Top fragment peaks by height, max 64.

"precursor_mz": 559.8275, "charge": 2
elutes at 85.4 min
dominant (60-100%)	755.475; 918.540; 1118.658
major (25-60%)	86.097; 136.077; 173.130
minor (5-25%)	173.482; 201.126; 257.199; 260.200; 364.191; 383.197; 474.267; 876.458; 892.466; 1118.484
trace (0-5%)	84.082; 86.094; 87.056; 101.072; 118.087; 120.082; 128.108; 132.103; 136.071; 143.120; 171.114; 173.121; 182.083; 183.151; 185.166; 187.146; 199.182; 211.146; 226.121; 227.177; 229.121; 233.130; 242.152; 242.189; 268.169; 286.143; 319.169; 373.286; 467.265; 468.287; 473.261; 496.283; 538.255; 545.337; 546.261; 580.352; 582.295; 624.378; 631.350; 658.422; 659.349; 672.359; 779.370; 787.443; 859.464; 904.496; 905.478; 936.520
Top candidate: SIYPLGDIKI
Est. probability: 0.99
Next best: nothing close
Modifications: none
Chemical formula: C53H87N11O15
Monoisotopic mass: 1117.6383 Da
Precursor error: +1.9 ppm
Bonds covered: 8 of 9
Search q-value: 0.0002
Protein: Serine/threonine-protein kinase 17B (STK17B, O94768)
Residues: 168-177
Taxon: Homo sapiens
Order not shown by the fragments: S1-I2
Fragment annotation:
132.103 → y1
260.200 → y2
373.286 → y3
545.337 → y5
658.422 → y6
755.475 → y7
918.540 → y8
201.126 → b2
364.191 → b3
631.350 → b6
859.464 → b8
242.189 → y2-H2O
173.130 → a2
1118.658 → parent
143.120 → int. LG-CO
171.114 → int. LG
183.151 → int. PL-CO
211.146 → int. PL
229.121 → int. DI
268.169 → int. PLG
286.143 → int. LGD
383.197 → int. PLGD
496.283 → int. PLGDI
624.378 → int. PLGDIK
84.082 → imm. K-NH3
86.097 → imm. L/I
136.077 → imm. Y

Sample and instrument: The sample originates from Homo sapiens. Conditions of this sample: run type: fraction series; strain: SK-N-MC expressing HLA-A*02:01; material: cells; health: Ewing sarcoma; treatment: untreated; extract: HLA class I peptides (bb7.2 immunoprecipitation); fraction: 4. Enzyme: none (no digestion step). Spectrometer: Orbitrap Fusion.